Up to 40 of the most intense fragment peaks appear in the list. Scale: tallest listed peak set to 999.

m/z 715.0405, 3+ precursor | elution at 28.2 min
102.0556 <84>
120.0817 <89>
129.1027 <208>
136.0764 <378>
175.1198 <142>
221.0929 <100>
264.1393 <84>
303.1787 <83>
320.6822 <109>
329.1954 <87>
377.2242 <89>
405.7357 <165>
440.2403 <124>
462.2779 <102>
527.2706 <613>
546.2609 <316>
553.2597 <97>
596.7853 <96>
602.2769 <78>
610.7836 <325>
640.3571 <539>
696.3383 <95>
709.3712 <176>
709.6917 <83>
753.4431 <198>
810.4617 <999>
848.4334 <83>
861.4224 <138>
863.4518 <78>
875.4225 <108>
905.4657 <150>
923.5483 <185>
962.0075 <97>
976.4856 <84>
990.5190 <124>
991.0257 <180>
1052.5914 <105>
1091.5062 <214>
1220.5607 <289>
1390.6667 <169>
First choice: YGITRQEQDELGLLSHQR 0.99
Molecular formula: C91H147N29O31
Mass error: +8.3 ppm
Bonds covered: 14 of 17
Measured neutral mass: 2142.100 Da
Residues the ladder does not order: T4-E7
Peaks accounted for:
y1 +R: 175.1198
y2 +Q: 303.1787
y3 +H: 440.2403
y4 +S: 527.2706
y4^2: 264.1393
y5 +L: 640.3571
y5^2: 320.6822
y6 +L: 753.4431
y6^2: 377.2242
y7 +G: 810.4617
y7^2: 405.7357
y8 +L: 923.5483
y8^2: 462.2779
y9 +E: 1052.5914
y15^2: 905.4657
y16^2 +I: 962.0075
y17^2 +G: 990.5190
b2 +YG: 221.0929
b7: 848.4334
b8 +Q: 976.4856
b9 +D: 1091.5062
b9^2: 546.2609
b10 +E: 1220.5607
b10^2: 610.7836
b12 +LG: 1390.6667
b10-NH3^2: 602.2769
precursor-NH3^3: 709.3712
Imm-E: 102.0556
Imm-Y: 136.0764
y17^2 isotope: 991.0257

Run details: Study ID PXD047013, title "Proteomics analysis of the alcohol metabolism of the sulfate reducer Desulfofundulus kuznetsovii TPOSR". The specimen is from Desulfofundulus sp. TPOSR. The sample: strain: TPOSR (DSM 110707); genome: GCF_011393055.1; material: cells; treatment: lactate (20 mM) as electron donor; time: mid-exponential phase. Digestion protease: trypsin. Recorded with HCD fragmentation (instrument: Orbitrap Exploris 480).